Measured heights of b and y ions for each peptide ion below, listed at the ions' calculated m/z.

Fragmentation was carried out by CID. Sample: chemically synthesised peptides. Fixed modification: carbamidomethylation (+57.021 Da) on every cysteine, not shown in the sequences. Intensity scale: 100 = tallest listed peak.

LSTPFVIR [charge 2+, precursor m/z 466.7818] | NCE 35
Peak: 175.119, Intensity: 4 [y1]
Peak: 201.123, Intensity: 18 [b2]
Peak: 288.203, Intensity: 7 [y2]
Peak: 302.171, Intensity: 14 [b3]
Peak: 316.200, Intensity: 9 [y5²⁺]
Peak: 366.724, Intensity: 53 [y6²⁺]
Peak: 387.271, Intensity: 3 [y3]
Peak: 410.240, Intensity: 2 [y7²⁺]
Peak: 534.340, Intensity: 4 [y4]
Peak: 546.292, Intensity: 1 [b5]
Peak: 631.393, Intensity: 100 [y5]
Peak: 645.361, Intensity: 5 [b6]
Peak: 732.440, Intensity: 48 [y6]
Peak: 758.445, Intensity: 1 [b7]
Peak: 819.472, Intensity: 4 [y7]

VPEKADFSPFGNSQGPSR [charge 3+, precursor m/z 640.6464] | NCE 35
Peak: 197.128, Intensity: 1 [b2]
Peak: 262.151, Intensity: 1 [y2]
Peak: 263.155, Intensity: 1 [b5²⁺]
Peak: 272.646, Intensity: 1 [y5²⁺]
Peak: 316.162, Intensity: 2 [y6²⁺]
Peak: 326.171, Intensity: 2 [b3]
Peak: 359.204, Intensity: 12 [y3]
Peak: 373.183, Intensity: 2 [y7²⁺]
Peak: 394.203, Intensity: 2 [b7²⁺]
Peak: 401.694, Intensity: 4 [y8²⁺]
Peak: 416.225, Intensity: 48 [y4]
Peak: 437.719, Intensity: 4 [b8²⁺]
Peak: 454.266, Intensity: 4 [b4]
Peak: 475.228, Intensity: 1 [y9²⁺]
Peak: 486.245, Intensity: 13 [b9²⁺]
Peak: 523.754, Intensity: 100 [y10²⁺]
Peak: 525.303, Intensity: 5 [b5]
Peak: 544.284, Intensity: 24 [y5]
Peak: 559.779, Intensity: 26 [b10²⁺]
Peak: 567.270, Intensity: 13 [y11²⁺]
Peak: 588.290, Intensity: 14 [b11²⁺]
Peak: 631.316, Intensity: 33 [y6]
Peak: 645.312, Intensity: 1 [b12²⁺]
Peak: 688.828, Intensity: 18 [b13²⁺]
Peak: 698.318, Intensity: 1 [y13²⁺]
Peak: 745.359, Intensity: 21 [y7]
Peak: 752.857, Intensity: 25 [b14²⁺]
Peak: 781.368, Intensity: 9 [b15²⁺]
Peak: 787.398, Intensity: 16 [b7]
Peak: 802.380, Intensity: 36 [y8]
Peak: 829.894, Intensity: 2 [b16²⁺]
Peak: 862.405, Intensity: 8 [y16²⁺]
Peak: 873.410, Intensity: 6 [b17²⁺]
Peak: 874.430, Intensity: 55 [b8]
Peak: 910.932, Intensity: 16 [y17²⁺]
Peak: 949.449, Intensity: 10 [y9]
Peak: 971.483, Intensity: 1 [b9]
Peak: 1046.501, Intensity: 7 [y10]
Peak: 1118.552, Intensity: 7 [b10]
Peak: 1133.533, Intensity: 1 [y11]
Peak: 1175.573, Intensity: 3 [b11]
Peak: 1280.602, Intensity: 1 [y12]
Peak: 1289.616, Intensity: 1 [b12]
Peak: 1395.629, Intensity: 1 [y13]
Peak: 1561.728, Intensity: 1 [b15]

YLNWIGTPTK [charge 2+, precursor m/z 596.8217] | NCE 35
Peak: 248.160, Intensity: 1 [y2]
Peak: 277.155, Intensity: 23 [b2]
Peak: 345.213, Intensity: 34 [y3]
Peak: 391.198, Intensity: 20 [b3]
Peak: 446.261, Intensity: 31 [y4]
Peak: 458.748, Intensity: 6 [y8²⁺]
Peak: 503.282, Intensity: 74 [y5]
Peak: 515.290, Intensity: 2 [y9²⁺]
Peak: 577.277, Intensity: 25 [b4]
Peak: 616.366, Intensity: 59 [y6]
Peak: 690.361, Intensity: 37 [b5]
Peak: 747.382, Intensity: 15 [b6]
Peak: 802.446, Intensity: 30 [y7]
Peak: 848.430, Intensity: 12 [b7]
Peak: 916.489, Intensity: 100 [y8]
Peak: 945.483, Intensity: 1 [b8]
Peak: 1029.573, Intensity: 3 [y9]
Peak: 1046.531, Intensity: 5 [b9]

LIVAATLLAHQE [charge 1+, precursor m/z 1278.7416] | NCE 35
Peak: 397.281, Intensity: 1 [b4]
Peak: 413.178, Intensity: 10 [y3]
Peak: 468.318, Intensity: 2 [b5]
Peak: 484.215, Intensity: 6 [y4]
Peak: 569.366, Intensity: 5 [b6]
Peak: 597.299, Intensity: 9 [y5]
Peak: 682.450, Intensity: 11 [b7]
Peak: 710.383, Intensity: 7 [y6]
Peak: 795.534, Intensity: 13 [b8]
Peak: 811.431, Intensity: 6 [y7]
Peak: 866.571, Intensity: 19 [b9]
Peak: 882.468, Intensity: 6 [y8]
Peak: 953.505, Intensity: 6 [y9]
Peak: 1003.630, Intensity: 48 [b10]
Peak: 1052.573, Intensity: 6 [y10]
Peak: 1131.688, Intensity: 100 [b11]
Peak: 1165.658, Intensity: 1 [y11]

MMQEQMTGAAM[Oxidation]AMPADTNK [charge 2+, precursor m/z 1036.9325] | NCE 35
Peak: 362.203, Intensity: 3 [y3]
Peak: 391.147, Intensity: 1 [b3]
Peak: 477.230, Intensity: 5 [y4]
Peak: 497.720, Intensity: 1 [y9²⁺]
Peak: 520.189, Intensity: 2 [b4]
Peak: 533.239, Intensity: 1 [y10²⁺]
Peak: 548.267, Intensity: 1 [y5]
Peak: 645.320, Intensity: 100 [y6]
Peak: 648.248, Intensity: 3 [b5]
Peak: 713.312, Intensity: 1 [y14²⁺]
Peak: 776.361, Intensity: 24 [y7]
Peak: 777.341, Intensity: 3 [y15²⁺]
Peak: 779.288, Intensity: 4 [b6]
Peak: 841.863, Intensity: 1 [y16²⁺]
Peak: 847.398, Intensity: 15 [y8]
Peak: 880.336, Intensity: 6 [b7]
Peak: 905.892, Intensity: 6 [y17²⁺]
Peak: 937.358, Intensity: 3 [b8]
Peak: 971.412, Intensity: 1 [y18²⁺]
Peak: 994.433, Intensity: 25 [y9]
Peak: 1008.395, Intensity: 12 [b9]
Peak: 1065.470, Intensity: 21 [y10]
Peak: 1079.432, Intensity: 12 [b10]
Peak: 1136.507, Intensity: 8 [y11]
Peak: 1193.529, Intensity: 20 [y12]
Peak: 1226.467, Intensity: 9 [b11]
Peak: 1294.577, Intensity: 16 [y13]
Peak: 1297.504, Intensity: 18 [b12]
Peak: 1425.617, Intensity: 13 [y14]
Peak: 1428.545, Intensity: 77 [b13]
Peak: 1525.598, Intensity: 1 [b14]
Peak: 1553.676, Intensity: 6 [y15]
Peak: 1596.635, Intensity: 5 [b15]
Peak: 1682.718, Intensity: 4 [y16]
Peak: 1711.662, Intensity: 5 [b16]
Peak: 1810.777, Intensity: 1 [y17]
Peak: 1812.709, Intensity: 2 [b17]
Peak: 1926.752, Intensity: 2 [b18]
Peak: 1941.817, Intensity: 1 [y18]

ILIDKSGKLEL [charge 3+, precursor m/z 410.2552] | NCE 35
Peak: 132.102, Intensity: 1 [y1]
Peak: 227.175, Intensity: 11 [b2]
Peak: 261.145, Intensity: 1 [y2]
Peak: 280.176, Intensity: 1 [y5²⁺]
Peak: 292.194, Intensity: 1 [b5²⁺]
Peak: 323.692, Intensity: 1 [y6²⁺]
Peak: 340.259, Intensity: 1 [b3]
Peak: 364.221, Intensity: 1 [b7²⁺]
Peak: 374.229, Intensity: 1 [y3]
Peak: 387.740, Intensity: 2 [y7²⁺]
Peak: 428.269, Intensity: 1 [b8²⁺]
Peak: 445.253, Intensity: 4 [y8²⁺]
Peak: 455.286, Intensity: 1 [b4]
Peak: 484.811, Intensity: 1 [b9²⁺]
Peak: 501.795, Intensity: 100 [y9²⁺]
Peak: 502.324, Intensity: 100 [y4]
Peak: 549.332, Intensity: 6 [b10²⁺]
Peak: 558.337, Intensity: 27 [y10²⁺]
Peak: 583.381, Intensity: 1 [b5]
Peak: 646.377, Intensity: 1 [y6]
Peak: 670.413, Intensity: 1 [b6]
Peak: 727.435, Intensity: 1 [b7]
Peak: 774.472, Intensity: 1 [y7]
Peak: 889.499, Intensity: 1 [y8]

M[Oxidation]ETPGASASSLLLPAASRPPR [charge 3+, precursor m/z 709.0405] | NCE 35
Peak: 272.172, Intensity: 1 [y2]
Peak: 277.085, Intensity: 7 [b2]
Peak: 342.201, Intensity: 1 [y6²⁺]
Peak: 369.224, Intensity: 1 [y3]
Peak: 377.720, Intensity: 1 [y7²⁺]
Peak: 378.133, Intensity: 9 [b3]
Peak: 426.246, Intensity: 1 [y8²⁺]
Peak: 475.186, Intensity: 1 [b4]
Peak: 525.326, Intensity: 1 [y4]
Peak: 532.207, Intensity: 1 [b5]
Peak: 539.330, Intensity: 1 [y10²⁺]
Peak: 595.872, Intensity: 1 [y11²⁺]
Peak: 603.244, Intensity: 1 [b6]
Peak: 612.358, Intensity: 1 [y5]
Peak: 639.388, Intensity: 1 [y12²⁺]
Peak: 682.904, Intensity: 2 [y13²⁺]
Peak: 683.395, Intensity: 2 [y6]
Peak: 690.276, Intensity: 1 [b7]
Peak: 718.423, Intensity: 2 [y14²⁺]
Peak: 754.432, Intensity: 1 [y7]
Peak: 761.939, Intensity: 7 [y15²⁺]
Peak: 797.457, Intensity: 2 [y16²⁺]
Peak: 825.968, Intensity: 4 [y17²⁺]
Peak: 848.345, Intensity: 1 [b9]
Peak: 874.494, Intensity: 100 [y18²⁺]
Peak: 925.018, Intensity: 21 [y19²⁺]
Peak: 976.001, Intensity: 1 [b20²⁺]
Peak: 989.539, Intensity: 2 [y20²⁺]
Peak: 1048.462, Intensity: 1 [b11]
Peak: 1077.653, Intensity: 1 [y10]
Peak: 1161.546, Intensity: 1 [b12]
Peak: 1190.737, Intensity: 1 [y11]
Peak: 1274.630, Intensity: 1 [b13]
Peak: 1277.769, Intensity: 1 [y12]
Peak: 1513.757, Intensity: 1 [b16]

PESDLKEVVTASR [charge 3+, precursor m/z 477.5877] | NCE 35
Peak: 167.098, Intensity: 3 [y3²⁺]
Peak: 175.119, Intensity: 13 [y1]
Peak: 217.622, Intensity: 3 [y4²⁺]
Peak: 227.103, Intensity: 20 [b2]
Peak: 262.151, Intensity: 13 [y2]
Peak: 267.156, Intensity: 5 [y5²⁺]
Peak: 314.135, Intensity: 9 [b3]
Peak: 316.690, Intensity: 5 [y6²⁺]
Peak: 333.188, Intensity: 18 [y3]
Peak: 381.211, Intensity: 8 [y7²⁺]
Peak: 400.195, Intensity: 30 [b7²⁺]
Peak: 429.162, Intensity: 94 [b4]
Peak: 434.236, Intensity: 91 [y4]
Peak: 445.259, Intensity: 48 [y8²⁺]
Peak: 449.729, Intensity: 100 [b8²⁺]
Peak: 499.264, Intensity: 17 [b9²⁺]
Peak: 501.801, Intensity: 65 [y9²⁺]
Peak: 533.304, Intensity: 67 [y5]
Peak: 542.246, Intensity: 29 [b5]
Peak: 549.787, Intensity: 13 [b10²⁺]
Peak: 559.314, Intensity: 15 [y10²⁺]
Peak: 585.306, Intensity: 20 [b11²⁺]
Peak: 602.830, Intensity: 58 [y11²⁺]
Peak: 628.822, Intensity: 8 [b12²⁺]
Peak: 632.373, Intensity: 31 [y6]
Peak: 667.352, Intensity: 27 [y12²⁺]
Peak: 670.341, Intensity: 17 [b6]
Peak: 761.415, Intensity: 25 [y7]
Peak: 799.383, Intensity: 29 [b7]
Peak: 889.510, Intensity: 1 [y8]
Peak: 898.452, Intensity: 5 [b8]
Peak: 997.520, Intensity: 2 [b9]
Peak: 1098.568, Intensity: 1 [b10]